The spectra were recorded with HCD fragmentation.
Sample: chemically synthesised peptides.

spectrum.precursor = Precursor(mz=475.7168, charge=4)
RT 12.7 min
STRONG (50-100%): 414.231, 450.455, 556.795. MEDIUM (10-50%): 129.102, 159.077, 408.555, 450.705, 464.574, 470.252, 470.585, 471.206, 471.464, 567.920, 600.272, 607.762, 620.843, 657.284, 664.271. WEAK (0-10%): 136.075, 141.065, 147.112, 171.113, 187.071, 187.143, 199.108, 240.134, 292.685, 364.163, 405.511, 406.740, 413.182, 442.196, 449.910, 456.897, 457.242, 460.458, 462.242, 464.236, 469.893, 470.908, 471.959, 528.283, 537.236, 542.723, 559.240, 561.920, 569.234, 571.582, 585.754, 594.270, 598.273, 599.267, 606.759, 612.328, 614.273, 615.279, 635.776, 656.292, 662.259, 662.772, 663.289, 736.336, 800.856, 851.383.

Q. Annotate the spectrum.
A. 147.112 is y1, 537.236 is y4, 413.182 is y6²⁺, 559.240 is y8²⁺, 607.762 is y9²⁺, 405.511 is y9³⁺, 736.336 is y11²⁺, 800.856 is y12²⁺, 851.383 is y13²⁺, 567.920 is y13³⁺, 600.272 is y14³⁺, 450.455 is y14⁴⁺, 199.108 is b2, 129.102 is y1-H2O, 663.289 is y10-NH3²⁺, 171.113 is a2, 471.206 is p-H2O⁴⁺, 471.464 is p-NH3⁴⁺, 136.075 is imm. Y, 450.705 is y14⁴⁺ M+1

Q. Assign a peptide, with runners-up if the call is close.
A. TPTEEKPYEC[+57.0215]KEC[+57.0215]TK
Confidence: 0.99
Other candidates: none found